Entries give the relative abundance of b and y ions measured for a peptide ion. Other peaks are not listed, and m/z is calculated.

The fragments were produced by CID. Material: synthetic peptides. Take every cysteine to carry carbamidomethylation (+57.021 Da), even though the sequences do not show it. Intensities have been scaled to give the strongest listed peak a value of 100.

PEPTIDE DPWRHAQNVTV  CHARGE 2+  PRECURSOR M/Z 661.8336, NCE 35
219.134 2 y2
432.245 2 y4
446.215 12 b7^2
503.236 29 b8^2
552.770 72 b9^2
555.267 5 b4
555.794 6 y9^2
560.304 2 y5
603.294 28 b10^2
604.320 100 y10^2
631.341 1 y6
692.326 3 b5
763.363 6 b6
768.400 3 y7
891.422 7 b7
924.501 3 y8
1005.465 2 b8
1104.533 3 b9

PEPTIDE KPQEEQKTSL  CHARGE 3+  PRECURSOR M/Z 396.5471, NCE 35
132.102 11 y1
219.134 6 y2
226.155 39 b2
242.132 3 b4^2
288.671 8 y5^2
306.653 35 b5^2
320.182 5 y3
353.193 11 y6^2
354.214 11 b3
370.682 33 b6^2
417.714 5 y7^2
434.730 12 b7^2
448.277 38 y4
481.743 27 y8^2
483.256 13 b4
485.254 15 b8^2
528.770 100 b9^2
530.269 4 y9^2
576.335 33 y5
612.299 8 b5
705.378 2 y6
740.357 3 b6

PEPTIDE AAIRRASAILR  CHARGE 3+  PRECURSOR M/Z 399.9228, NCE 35
143.081 7 b2
175.119 27 y1
201.147 1 y3^2
256.166 1 b3
284.688 27 b5^2
288.203 13 y2
320.206 5 b6^2
363.722 7 b7^2
393.751 100 y7^2
412.267 3 b4
455.783 49 b9^2
472.324 24 y4
512.325 59 b10^2
528.343 2 y9^2
559.356 18 y5
630.393 14 y6
910.558 1 b9

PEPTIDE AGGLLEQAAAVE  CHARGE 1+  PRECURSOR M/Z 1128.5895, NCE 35
541.298 1 b6
669.357 4 b7
740.394 7 b8
811.431 16 b9
882.468 40 b10
981.536 100 b11

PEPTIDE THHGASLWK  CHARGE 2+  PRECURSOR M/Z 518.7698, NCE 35
239.114 43 b2
333.192 4 y2
376.173 10 b3
399.716 13 y7^2
445.717 2 b8^2
446.276 2 y3
468.246 10 y8^2
504.231 2 b5
533.308 2 y4
604.345 2 y5
661.367 30 y6
704.347 3 b7
798.426 100 y7
890.427 8 b8

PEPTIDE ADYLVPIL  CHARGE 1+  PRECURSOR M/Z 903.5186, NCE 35
342.239 19 y3
350.135 6 b3
441.307 2 y4
463.219 17 b4
562.287 100 b5
659.340 2 b6
772.424 13 b7

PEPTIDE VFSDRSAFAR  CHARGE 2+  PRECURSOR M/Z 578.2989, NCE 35
175.119 6 y1
246.156 3 y2
247.144 5 b2
334.176 2 b3
354.201 100 y6^2
393.224 4 y3
411.714 4 y7^2
449.203 1 b4
455.725 6 b8^2
464.262 6 y4
491.243 1 b9^2
528.765 5 y9^2
551.294 22 y5
605.304 6 b5
692.336 2 b6
707.395 1 y6
763.373 6 b7
909.454 2 y8
910.442 10 b8
981.479 29 b9

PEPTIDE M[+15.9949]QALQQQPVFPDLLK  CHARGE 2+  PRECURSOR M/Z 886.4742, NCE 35
260.197 2 y2
276.101 5 b2
347.138 13 b3
373.281 7 y3
460.222 13 b4
464.779 1 y8^2
488.308 3 y4
528.808 1 y9^2
585.361 95 y5
588.281 14 b5
592.837 2 y10^2
713.409 5 y12^2
716.340 19 b6
732.429 47 y6
748.927 14 y13^2
812.956 2 y14^2
831.497 10 y7
844.398 59 b7
928.550 100 y8
941.451 2 b8
1040.519 32 b9
1056.609 22 y9
1184.667 23 y10
1187.588 59 b10
1312.726 18 y11
1399.667 4 b12
1425.810 15 y12
1496.847 11 y13
1512.752 5 b13
1625.836 7 b14

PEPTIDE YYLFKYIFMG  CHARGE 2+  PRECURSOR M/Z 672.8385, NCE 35
207.080 8 y2
327.134 44 b2
354.148 20 y3
439.726 2 b6^2
440.218 20 b3
467.232 3 y4
496.268 3 b7^2
509.775 3 y8^2
569.802 17 b8^2
587.286 17 b4
591.307 3 y9^2
630.296 14 y5
635.322 36 b9^2
715.381 8 b5
758.391 24 y6
878.445 7 b6
905.459 56 y7
991.529 63 b7
1018.543 100 y8
1138.597 74 b8
1181.606 2 y9

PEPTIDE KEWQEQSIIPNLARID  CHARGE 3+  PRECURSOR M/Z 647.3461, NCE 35
247.129 2 y2
399.727 78 y7^2
403.230 4 y3
444.224 1 b3
456.269 12 y8^2
458.712 2 b7^2
474.267 11 y4
515.254 16 b8^2
556.327 1 y10^2
571.796 33 b9^2
572.283 26 b4
587.351 6 y5
620.322 2 b10^2
684.878 1 y12^2
701.394 8 y6
733.886 10 b12^2
769.404 6 b13^2
798.447 100 y7
829.384 1 b6
847.455 24 b14^2
903.997 10 b15^2
911.531 9 y8
916.416 2 b7
1029.500 19 b8
1142.584 27 b9

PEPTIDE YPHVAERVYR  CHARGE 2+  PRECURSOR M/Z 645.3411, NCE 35
261.123 3 b2
338.182 3 y2
397.219 2 y6^2
398.182 6 b3
427.219 23 b7^2
437.251 18 y3
446.754 4 y7^2
476.754 2 b8^2
497.251 10 b4
515.283 100 y8^2
558.285 13 b9^2
563.809 39 y9^2
568.288 4 b5
593.352 32 y4
697.330 18 b6
722.394 3 y5
793.432 13 y6
853.432 4 b7
892.500 17 y7
952.500 4 b8
1029.559 7 y8
1115.563 30 b9
1126.612 1 y9